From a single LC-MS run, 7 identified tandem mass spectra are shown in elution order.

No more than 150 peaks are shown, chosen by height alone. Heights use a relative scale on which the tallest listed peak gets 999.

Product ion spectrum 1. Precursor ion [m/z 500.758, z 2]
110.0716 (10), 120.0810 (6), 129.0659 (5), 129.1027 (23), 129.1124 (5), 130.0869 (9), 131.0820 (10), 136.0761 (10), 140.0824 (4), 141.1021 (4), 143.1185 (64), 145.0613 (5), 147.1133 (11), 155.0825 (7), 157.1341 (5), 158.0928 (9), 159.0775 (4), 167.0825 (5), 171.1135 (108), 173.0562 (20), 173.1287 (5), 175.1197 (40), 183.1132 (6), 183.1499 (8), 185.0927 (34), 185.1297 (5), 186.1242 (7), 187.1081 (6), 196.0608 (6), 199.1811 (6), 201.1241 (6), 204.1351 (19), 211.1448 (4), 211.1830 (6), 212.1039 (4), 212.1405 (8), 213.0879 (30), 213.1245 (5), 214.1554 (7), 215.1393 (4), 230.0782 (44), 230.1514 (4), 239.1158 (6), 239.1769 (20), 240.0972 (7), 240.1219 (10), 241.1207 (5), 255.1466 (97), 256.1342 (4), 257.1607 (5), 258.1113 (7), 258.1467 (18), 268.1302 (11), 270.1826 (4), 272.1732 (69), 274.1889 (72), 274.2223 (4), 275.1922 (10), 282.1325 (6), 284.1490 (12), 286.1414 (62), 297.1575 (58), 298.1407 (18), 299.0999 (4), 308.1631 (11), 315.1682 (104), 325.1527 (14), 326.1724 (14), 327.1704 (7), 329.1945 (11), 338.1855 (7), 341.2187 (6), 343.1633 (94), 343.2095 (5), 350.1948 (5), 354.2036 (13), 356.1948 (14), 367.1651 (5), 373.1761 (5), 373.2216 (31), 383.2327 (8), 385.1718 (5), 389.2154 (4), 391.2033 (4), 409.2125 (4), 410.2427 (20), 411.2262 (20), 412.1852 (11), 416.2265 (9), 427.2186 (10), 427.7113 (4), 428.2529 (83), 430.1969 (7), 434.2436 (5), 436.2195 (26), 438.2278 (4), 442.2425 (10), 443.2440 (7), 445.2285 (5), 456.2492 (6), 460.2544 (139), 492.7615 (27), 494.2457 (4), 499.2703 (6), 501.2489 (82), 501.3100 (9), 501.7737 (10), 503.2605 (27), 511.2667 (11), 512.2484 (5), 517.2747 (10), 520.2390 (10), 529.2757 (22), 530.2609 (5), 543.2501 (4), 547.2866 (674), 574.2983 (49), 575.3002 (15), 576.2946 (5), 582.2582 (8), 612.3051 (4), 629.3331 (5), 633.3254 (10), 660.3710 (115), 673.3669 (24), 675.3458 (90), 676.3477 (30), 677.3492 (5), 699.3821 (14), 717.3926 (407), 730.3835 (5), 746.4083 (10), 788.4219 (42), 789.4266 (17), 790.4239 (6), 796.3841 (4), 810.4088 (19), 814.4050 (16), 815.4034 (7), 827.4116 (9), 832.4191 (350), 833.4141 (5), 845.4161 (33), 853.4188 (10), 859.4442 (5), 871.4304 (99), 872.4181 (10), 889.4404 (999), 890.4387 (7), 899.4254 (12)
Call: DPLTGQDVR, fairly high, 90%
Mods: none; Calculated monoisotopic mass: 999.4985 Da; Explained intensity: 10%; Taxon: Drosophila melanogaster
Interpreted peaks: 175.12 = y1 | 274.19 = y2 | 389.22 = y3 | 517.27 = y4 | 574.30 = y5 | 675.35 = y6 | 788.42 = y7 | 213.09 = b2 | 326.17 = b3 | 427.22 = b4 | 612.31 = b6 | 158.09 = y1-NH3 | 257.16 = y2-NH3 | 434.24 = y8-H2O++ | 308.16 = b3-H2O | 409.21 = b4-H2O | 185.09 = a2 | 129.11 = imm. R | 275.19 = y2 isotope | 575.30 = y5 isotope | 676.35 = y6 isotope | 677.35 = y6 2nd isotope | 789.43 = y7 isotope | 790.42 = y7 2nd isotope

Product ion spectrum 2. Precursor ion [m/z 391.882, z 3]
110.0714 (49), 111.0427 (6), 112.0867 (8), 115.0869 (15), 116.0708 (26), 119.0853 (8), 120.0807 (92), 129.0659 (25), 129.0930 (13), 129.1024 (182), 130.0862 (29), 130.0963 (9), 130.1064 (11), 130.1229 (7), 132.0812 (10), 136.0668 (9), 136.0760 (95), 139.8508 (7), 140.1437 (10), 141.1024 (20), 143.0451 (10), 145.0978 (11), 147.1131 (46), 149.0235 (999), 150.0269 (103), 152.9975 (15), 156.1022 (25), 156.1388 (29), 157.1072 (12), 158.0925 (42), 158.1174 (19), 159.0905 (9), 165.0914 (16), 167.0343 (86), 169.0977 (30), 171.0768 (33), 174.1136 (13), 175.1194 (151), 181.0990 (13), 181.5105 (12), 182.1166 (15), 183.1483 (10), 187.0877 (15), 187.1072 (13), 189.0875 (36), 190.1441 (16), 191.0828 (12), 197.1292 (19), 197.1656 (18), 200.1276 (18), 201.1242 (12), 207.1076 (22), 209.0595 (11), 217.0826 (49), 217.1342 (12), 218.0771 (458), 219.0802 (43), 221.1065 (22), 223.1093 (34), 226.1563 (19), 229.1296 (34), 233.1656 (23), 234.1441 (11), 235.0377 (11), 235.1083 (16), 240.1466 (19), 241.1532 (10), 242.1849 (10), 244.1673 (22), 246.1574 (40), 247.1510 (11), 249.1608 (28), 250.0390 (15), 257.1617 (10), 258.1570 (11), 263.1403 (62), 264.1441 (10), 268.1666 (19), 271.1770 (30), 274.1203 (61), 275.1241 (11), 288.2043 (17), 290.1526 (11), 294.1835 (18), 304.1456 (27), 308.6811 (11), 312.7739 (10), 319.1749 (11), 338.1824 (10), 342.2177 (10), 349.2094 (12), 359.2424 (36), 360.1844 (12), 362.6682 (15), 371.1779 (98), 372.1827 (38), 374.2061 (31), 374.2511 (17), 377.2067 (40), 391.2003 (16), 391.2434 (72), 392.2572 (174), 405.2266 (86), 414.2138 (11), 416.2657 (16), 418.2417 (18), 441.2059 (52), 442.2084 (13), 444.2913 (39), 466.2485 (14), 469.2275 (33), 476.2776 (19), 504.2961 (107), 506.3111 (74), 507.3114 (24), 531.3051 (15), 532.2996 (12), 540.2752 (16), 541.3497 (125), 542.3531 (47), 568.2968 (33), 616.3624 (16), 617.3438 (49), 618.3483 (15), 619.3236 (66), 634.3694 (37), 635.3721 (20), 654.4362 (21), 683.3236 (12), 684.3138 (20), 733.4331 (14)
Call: M[Oxidation]RHVQFLAR, high, 99%
Mods: oxidation on M1; Calculated monoisotopic mass: 1172.6237 Da; Explained intensity: 17%; Taxon: Drosophila melanogaster
Interpreted peaks: 175.12 = y1 | 246.16 = y2 | 359.24 = y3 | 506.31 = y4 | 634.37 = y5 | 733.43 = y6 | 304.15 = b2 | 441.21 = b3 | 221.11 = b3++ | 540.28 = b4 | 158.09 = y1-NH3 | 229.13 = y2-NH3 | 342.22 = y3-NH3 | 617.34 = y5-NH3 | 240.15 = b2-CH4SO | 377.21 = b3-CH4SO | 476.28 = b4-CH4SO | 110.07 = imm. H | 112.09 = imm. R-NH3 | 120.08 = imm. F | 442.21 = b3 isotope | 507.31 = y4 isotope | 618.35 = y5-NH3 isotope | 635.37 = y5 isotope

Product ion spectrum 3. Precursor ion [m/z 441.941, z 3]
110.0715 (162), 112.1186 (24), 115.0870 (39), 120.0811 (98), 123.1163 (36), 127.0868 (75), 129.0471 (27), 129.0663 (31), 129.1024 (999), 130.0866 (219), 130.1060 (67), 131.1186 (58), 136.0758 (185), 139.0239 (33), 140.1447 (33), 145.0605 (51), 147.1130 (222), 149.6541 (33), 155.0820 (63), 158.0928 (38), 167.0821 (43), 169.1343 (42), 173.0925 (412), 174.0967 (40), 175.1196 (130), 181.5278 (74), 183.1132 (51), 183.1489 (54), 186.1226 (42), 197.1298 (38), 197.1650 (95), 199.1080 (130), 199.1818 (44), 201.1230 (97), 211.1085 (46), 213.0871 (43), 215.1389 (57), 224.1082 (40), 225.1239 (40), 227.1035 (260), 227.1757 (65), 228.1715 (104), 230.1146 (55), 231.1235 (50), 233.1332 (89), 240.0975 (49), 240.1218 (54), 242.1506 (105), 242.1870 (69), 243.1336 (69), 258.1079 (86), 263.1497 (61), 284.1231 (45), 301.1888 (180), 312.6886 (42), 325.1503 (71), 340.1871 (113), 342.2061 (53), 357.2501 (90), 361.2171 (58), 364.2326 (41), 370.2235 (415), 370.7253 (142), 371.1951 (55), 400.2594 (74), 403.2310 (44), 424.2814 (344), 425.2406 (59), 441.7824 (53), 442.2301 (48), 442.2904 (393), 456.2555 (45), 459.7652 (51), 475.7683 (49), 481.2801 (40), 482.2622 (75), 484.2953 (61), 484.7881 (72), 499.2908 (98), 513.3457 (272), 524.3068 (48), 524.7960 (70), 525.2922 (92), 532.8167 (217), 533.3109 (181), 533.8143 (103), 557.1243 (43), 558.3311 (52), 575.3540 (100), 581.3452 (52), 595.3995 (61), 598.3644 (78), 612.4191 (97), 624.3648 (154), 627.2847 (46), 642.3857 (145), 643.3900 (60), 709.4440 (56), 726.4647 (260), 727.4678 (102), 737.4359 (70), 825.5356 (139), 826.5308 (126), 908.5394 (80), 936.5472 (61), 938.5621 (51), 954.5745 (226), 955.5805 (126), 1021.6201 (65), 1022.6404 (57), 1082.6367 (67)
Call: KLQEVNVRPIK, high, 99%
Mods: none; Calculated monoisotopic mass: 1322.8034 Da; Explained intensity: 40%; Taxon: Drosophila melanogaster
Interpreted peaks: 147.11 = y1 | 357.25 = y3 | 513.35 = y4 | 612.42 = y5 | 726.46 = y6 | 825.54 = y7 | 954.57 = y8 | 1082.64 = y9 | 242.19 = b2 | 499.29 = b4 | 598.36 = b5 | 484.30 = b8++ | 532.82 = b9++ | 129.10 = y1-H2O | 130.09 = y1-NH3 | 595.40 = y5-NH3 | 709.44 = y6-NH3 | 533.31 = y9-NH3++ | 481.28 = b4-H2O | 482.26 = b4-NH3 | 475.77 = b8-NH3++ | 524.31 = b9-NH3++ | 370.22 = internal NVR | 371.20 = internal LQE | 442.23 = internal EVNV | 130.11 = y1-H2O isotope | 533.81 = y9-NH3++ isotope | 727.47 = y6 isotope | 955.58 = y8 isotope

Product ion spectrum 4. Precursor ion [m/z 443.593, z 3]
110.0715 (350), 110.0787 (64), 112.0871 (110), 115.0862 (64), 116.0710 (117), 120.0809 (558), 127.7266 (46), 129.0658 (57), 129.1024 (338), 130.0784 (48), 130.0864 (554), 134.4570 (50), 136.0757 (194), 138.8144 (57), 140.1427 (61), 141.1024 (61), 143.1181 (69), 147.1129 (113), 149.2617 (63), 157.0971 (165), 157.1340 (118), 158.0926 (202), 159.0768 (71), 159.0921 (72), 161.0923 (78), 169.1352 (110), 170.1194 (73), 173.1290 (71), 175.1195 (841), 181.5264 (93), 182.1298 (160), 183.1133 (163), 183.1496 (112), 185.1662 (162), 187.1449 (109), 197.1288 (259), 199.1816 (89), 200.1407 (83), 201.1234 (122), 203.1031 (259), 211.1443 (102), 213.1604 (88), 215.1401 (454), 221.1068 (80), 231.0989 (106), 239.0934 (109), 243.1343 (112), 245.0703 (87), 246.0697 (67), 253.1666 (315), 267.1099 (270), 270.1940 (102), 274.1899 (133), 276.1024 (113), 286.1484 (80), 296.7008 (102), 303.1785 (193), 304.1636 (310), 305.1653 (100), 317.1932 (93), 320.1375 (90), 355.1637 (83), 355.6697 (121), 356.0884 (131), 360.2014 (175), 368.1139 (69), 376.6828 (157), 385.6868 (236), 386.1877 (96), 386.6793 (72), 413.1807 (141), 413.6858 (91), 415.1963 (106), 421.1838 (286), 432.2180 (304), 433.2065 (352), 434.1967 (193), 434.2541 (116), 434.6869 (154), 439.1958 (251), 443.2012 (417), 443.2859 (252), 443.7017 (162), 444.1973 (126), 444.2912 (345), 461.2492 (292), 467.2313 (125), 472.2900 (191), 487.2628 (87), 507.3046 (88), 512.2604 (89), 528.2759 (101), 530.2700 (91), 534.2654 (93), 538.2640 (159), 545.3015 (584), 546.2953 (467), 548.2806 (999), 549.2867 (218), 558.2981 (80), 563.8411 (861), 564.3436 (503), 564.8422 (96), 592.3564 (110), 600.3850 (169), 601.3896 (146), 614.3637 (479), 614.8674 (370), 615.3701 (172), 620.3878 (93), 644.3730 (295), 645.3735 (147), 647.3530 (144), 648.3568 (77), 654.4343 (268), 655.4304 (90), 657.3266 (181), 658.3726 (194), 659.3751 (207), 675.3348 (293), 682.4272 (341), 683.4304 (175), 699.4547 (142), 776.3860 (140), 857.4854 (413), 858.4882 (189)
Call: TTLRPLVSTNAR, high, 99%
Mods: none; Calculated monoisotopic mass: 1327.7572 Da; Explained intensity: 33%; Taxon: Drosophila melanogaster
Interpreted peaks: 175.12 = y1 | 360.20 = y3 | 461.25 = y4 | 548.28 = y5 | 647.35 = y6 | 857.49 = y8 | 563.84 = y10++ | 614.36 = y11++ | 203.10 = b2 | 472.29 = b4 | 682.43 = b6 | 158.09 = y1-NH3 | 530.27 = y5-H2O | 444.29 = a4 | 654.43 = a6 | 112.09 = imm. R-NH3 | 549.29 = y5 isotope | 564.34 = y10++ isotope | 564.84 = y10++ 2nd isotope | 614.87 = y11++ isotope | 615.37 = y11++ 2nd isotope | 648.36 = y6 isotope | 683.43 = b6 isotope | 858.49 = y8 isotope

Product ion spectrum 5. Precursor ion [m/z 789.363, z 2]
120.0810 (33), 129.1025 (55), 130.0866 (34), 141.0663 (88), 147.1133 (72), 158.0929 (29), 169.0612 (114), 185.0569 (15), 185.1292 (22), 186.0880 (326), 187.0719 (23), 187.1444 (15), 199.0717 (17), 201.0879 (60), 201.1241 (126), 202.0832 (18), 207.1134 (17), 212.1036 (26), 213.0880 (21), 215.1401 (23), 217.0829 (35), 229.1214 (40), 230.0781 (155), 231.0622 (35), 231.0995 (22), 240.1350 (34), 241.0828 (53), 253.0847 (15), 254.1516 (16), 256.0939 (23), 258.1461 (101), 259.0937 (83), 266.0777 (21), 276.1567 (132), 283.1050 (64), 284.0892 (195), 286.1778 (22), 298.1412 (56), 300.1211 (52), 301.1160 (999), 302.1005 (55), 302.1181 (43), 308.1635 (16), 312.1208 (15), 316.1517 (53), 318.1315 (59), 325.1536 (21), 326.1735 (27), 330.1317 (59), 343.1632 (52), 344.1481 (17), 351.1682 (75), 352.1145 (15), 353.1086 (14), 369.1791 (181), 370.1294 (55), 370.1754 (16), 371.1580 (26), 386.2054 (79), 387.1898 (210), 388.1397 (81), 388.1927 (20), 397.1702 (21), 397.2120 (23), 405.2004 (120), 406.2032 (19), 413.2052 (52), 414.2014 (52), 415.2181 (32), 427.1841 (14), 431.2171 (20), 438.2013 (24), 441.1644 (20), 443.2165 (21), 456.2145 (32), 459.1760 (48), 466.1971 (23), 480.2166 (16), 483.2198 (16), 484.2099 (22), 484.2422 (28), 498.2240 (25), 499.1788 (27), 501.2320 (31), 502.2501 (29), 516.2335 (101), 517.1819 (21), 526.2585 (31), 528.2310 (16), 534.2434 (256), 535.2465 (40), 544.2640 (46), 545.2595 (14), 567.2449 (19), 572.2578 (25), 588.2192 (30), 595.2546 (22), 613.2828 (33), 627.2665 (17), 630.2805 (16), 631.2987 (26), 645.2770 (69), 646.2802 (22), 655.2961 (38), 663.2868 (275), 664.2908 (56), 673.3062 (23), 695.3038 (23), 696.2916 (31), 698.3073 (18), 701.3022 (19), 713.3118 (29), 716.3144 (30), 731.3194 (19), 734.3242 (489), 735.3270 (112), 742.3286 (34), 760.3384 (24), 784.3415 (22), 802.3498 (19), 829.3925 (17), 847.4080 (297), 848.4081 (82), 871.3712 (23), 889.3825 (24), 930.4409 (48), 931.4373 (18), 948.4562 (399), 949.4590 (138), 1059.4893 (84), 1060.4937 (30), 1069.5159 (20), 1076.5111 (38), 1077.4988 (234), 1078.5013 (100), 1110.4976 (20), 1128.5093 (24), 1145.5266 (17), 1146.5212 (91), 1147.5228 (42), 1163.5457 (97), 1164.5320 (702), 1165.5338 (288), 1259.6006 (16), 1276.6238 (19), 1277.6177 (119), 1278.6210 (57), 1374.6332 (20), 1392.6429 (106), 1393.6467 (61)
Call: DGQLSEIM[Oxidation]AANEAGR, fairly high, 90%
Mods: oxidation on M8; Calculated monoisotopic mass: 1576.7151 Da; Explained intensity: 38%; Taxon: Drosophila melanogaster
Interpreted peaks: 948.46 = y9 | 1077.50 = y10 | 1164.53 = y11 | 1277.62 = y12 | 301.12 = b3 | 414.20 = b4 | 501.23 = b5 | 630.28 = b6 | 1146.52 = b11 | 158.09 = y1-NH3 | 930.44 = y9-H2O | 1059.49 = y10-H2O | 1259.60 = y12-H2O | 283.11 = b3-H2O | 284.09 = b3-NH3 | 397.17 = b4-NH3 | 483.22 = b5-H2O | 484.21 = b5-NH3 | 1128.51 = b11-H2O | 386.21 = a4 | 302.12 = b3 isotope | 931.44 = y9-H2O isotope | 949.46 = y9 isotope | 1060.49 = y10-H2O isotope | 1078.50 = y10 isotope | 1147.52 = b11 isotope | 1165.53 = y11 isotope | 1278.62 = y12 isotope
Likely interfering peptide: ANDLSQTLAEEEEK/2 at m/z 788.87, with 147.11 = y1 | 186.09 = b2 | 276.16 = y2 | 405.20 = y3 | 534.24 = y4 | 663.29 = y5 | 734.32 = y6 | 847.41 = y7 | 1076.51 = y9 | 1163.55 = y10 | 1276.62 = y11

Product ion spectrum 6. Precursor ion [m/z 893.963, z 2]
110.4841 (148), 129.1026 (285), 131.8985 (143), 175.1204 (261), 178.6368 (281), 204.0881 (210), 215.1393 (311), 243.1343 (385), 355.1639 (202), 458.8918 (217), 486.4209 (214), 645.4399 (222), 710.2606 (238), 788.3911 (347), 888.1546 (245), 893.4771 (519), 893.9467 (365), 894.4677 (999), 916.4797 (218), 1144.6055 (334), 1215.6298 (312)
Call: IETEVADLKEQLNER, fairly high, 90%
Mods: none; Calculated monoisotopic mass: 1785.9109 Da; Explained intensity: 34%
Interpreted peaks: 175.12 = y1 | 788.39 = y6 | 916.48 = y7 | 1144.61 = y9 | 1215.63 = y10 | 243.13 = b2 | 215.14 = a2

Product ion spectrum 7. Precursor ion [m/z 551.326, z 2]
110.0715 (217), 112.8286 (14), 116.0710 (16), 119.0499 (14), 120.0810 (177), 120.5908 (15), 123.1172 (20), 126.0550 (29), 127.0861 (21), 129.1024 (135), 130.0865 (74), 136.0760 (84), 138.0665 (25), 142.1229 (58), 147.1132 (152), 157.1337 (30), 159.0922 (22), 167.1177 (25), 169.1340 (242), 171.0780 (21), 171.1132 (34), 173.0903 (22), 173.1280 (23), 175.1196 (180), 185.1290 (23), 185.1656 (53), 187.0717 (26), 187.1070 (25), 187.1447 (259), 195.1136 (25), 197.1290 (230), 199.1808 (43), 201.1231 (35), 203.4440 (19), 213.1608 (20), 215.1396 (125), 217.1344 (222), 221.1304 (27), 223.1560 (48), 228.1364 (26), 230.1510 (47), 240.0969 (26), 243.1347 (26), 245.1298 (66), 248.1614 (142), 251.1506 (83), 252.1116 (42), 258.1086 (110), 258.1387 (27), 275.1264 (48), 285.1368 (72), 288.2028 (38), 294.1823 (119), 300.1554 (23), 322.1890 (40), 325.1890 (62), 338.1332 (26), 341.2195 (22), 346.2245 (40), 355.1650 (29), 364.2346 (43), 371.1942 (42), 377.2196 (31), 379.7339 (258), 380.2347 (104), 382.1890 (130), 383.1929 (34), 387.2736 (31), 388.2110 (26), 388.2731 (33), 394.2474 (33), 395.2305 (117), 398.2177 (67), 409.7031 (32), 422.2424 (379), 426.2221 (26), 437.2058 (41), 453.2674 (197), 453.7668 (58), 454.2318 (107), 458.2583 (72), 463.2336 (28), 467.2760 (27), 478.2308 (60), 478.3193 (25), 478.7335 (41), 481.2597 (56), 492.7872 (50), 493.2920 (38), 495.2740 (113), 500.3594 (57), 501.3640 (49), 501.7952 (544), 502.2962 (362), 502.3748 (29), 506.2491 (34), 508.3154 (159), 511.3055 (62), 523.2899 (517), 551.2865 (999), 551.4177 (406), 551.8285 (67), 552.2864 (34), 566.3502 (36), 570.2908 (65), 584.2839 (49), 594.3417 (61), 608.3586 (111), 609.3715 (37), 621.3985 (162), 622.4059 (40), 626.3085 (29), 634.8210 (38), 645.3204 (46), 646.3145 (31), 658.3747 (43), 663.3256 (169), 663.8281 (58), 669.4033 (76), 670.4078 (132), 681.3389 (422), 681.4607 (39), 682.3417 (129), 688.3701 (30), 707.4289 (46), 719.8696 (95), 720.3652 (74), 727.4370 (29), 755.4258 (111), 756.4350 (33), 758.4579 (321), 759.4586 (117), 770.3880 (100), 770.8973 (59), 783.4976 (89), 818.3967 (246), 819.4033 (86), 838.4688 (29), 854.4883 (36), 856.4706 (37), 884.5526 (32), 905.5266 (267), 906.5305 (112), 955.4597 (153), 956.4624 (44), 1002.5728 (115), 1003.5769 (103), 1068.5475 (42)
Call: VPFHILFTK, high, 99%
Mods: none; Calculated monoisotopic mass: 1100.6383 Da; Explained intensity: 40%; Taxon: Drosophila melanogaster
Interpreted peaks: 147.11 = y1 | 248.16 = y2 | 395.23 = y3 | 508.32 = y4 | 621.40 = y5 | 758.46 = y6 | 379.73 = y6++ | 905.53 = y7 | 453.27 = y7++ | 1002.57 = y8 | 501.80 = y8++ | 197.13 = b2 | 481.26 = b4 | 594.34 = b5 | 707.43 = b6 | 854.49 = b7 | 129.10 = y1-H2O | 130.09 = y1-NH3 | 230.15 = y2-H2O | 377.22 = y3-H2O | 492.79 = y8-H2O++ | 169.13 = a2 | 566.35 = a5 | 364.23 = internal HIL | 382.19 = internal PFH | 398.22 = internal FHI | 495.27 = internal PFHI | 511.31 = internal FHIL | 608.36 = internal PFHIL | 755.43 = internal PFHILF | 110.07 = imm. H | 120.08 = imm. F | 380.23 = y6++ isotope | 383.19 = internal PFH isotope | 453.77 = y7++ isotope | 493.29 = y8-H2O++ isotope | 502.30 = y8++ isotope | 622.41 = y5 isotope | 756.44 = internal PFHILF isotope | 759.46 = y6 isotope | 906.53 = y7 isotope | 1003.58 = y8 isotope

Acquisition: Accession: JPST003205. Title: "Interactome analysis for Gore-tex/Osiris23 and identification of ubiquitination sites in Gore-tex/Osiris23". Material from Drosophila melanogaster was analysed. The study asks how the ER protein Gore-tex/Osiris23 (Gox) drives nanopore formation in Drosophila olfactory hair cuticle through ER-phagy and endocytosis. Affinity purification mass spectrometry of tagged Gox expressed in S2 cells was used to find interacting proteins, and a PTM analysis mapped Gox ubiquitination sites. Sample conditions: strain: Schneider 2 (S2) cells; material: cultured cells; medium: Sf-900II serum-free medium. Proteolysis: trypsin.